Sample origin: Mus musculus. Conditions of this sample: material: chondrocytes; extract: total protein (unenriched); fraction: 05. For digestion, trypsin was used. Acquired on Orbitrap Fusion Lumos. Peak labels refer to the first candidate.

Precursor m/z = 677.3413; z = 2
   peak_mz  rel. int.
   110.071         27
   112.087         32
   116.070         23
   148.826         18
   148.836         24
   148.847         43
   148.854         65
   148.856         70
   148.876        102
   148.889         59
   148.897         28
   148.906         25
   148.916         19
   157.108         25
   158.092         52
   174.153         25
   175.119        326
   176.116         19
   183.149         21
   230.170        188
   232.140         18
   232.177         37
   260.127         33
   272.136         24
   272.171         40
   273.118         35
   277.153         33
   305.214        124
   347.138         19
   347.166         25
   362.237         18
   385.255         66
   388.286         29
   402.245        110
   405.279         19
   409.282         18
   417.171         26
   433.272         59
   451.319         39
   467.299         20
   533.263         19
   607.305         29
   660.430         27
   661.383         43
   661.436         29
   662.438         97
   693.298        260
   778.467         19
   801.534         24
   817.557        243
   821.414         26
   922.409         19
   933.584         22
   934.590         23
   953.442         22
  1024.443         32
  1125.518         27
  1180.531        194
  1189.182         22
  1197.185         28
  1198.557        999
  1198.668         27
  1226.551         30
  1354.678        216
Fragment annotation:
  175.12 y1
  693.30 y6
  305.21 intact tag
  433.27 b1
  158.09 y1-NH3
  661.38 b3
  273.12 y2-NH3
  112.09 imm(R-NH3)
  821.41 b4
  417.17 y4-NH3
  157.11 y1-H2O
  347.17 y3
  272.14 y2-H2O
  347.14 int. C[Carbamidomethyl]VS
  533.26 y5
  405.28 a1
First choice: [TMTpro]-QLDC[Carbamidomethyl]VSGDR, 0.98
Mods: a TMTpro tag on the N-terminus and carbamidomethylation on C4
Chemical formula: C48[13C]7H93N15[15N]2O20S
Precursor mass error: +0.1 ppm
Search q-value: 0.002
Observed mass: 1352.668 Da